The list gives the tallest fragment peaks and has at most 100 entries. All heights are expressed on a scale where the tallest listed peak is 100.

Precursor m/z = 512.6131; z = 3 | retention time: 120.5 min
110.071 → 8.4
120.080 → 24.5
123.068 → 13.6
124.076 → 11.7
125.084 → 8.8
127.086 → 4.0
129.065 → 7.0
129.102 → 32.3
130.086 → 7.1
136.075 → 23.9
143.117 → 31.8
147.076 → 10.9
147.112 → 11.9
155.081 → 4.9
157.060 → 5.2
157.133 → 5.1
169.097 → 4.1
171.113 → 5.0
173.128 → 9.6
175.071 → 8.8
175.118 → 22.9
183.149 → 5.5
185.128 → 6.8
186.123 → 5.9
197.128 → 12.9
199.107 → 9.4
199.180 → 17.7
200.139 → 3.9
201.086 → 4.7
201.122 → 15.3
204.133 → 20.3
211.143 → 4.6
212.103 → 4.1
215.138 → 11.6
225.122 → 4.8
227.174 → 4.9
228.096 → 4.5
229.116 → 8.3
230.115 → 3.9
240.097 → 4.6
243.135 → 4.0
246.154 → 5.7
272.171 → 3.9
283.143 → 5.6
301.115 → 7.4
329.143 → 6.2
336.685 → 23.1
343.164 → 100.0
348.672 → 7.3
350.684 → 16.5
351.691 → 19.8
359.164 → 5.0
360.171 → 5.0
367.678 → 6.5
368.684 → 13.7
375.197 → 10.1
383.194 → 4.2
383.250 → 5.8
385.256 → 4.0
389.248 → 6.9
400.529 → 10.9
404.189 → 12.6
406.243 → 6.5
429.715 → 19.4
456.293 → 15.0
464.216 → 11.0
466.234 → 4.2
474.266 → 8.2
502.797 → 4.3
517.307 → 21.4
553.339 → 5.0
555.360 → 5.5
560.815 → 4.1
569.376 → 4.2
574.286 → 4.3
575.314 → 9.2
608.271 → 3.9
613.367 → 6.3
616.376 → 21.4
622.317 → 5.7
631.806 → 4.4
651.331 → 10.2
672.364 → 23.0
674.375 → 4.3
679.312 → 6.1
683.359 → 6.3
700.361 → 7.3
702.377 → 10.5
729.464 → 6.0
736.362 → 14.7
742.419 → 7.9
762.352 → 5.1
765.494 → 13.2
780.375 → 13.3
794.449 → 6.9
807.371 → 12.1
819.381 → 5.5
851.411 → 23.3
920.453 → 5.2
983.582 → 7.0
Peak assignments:
175.118: y1
389.248: y3
517.307: y4
616.376: y5
729.464: y6
683.359: y12²⁺
171.113: b1
679.312: b6
807.371: b7
404.189: b7²⁺
920.453: b8
574.286: b10²⁺
186.123: y3-H2O²⁺
143.117: a1
110.071: immonium H
Plausible peptides:
1. (cam)-IADHANQLVQTIR: low
2. IADH(cam)ANQLVQTIR: very low
Too few site-determining ions to place the modification firmly.
Observed mass: 1534.817 Da

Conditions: Cleaved with trypsin. Mass spectrometer Q Exactive, fragmentation HCD.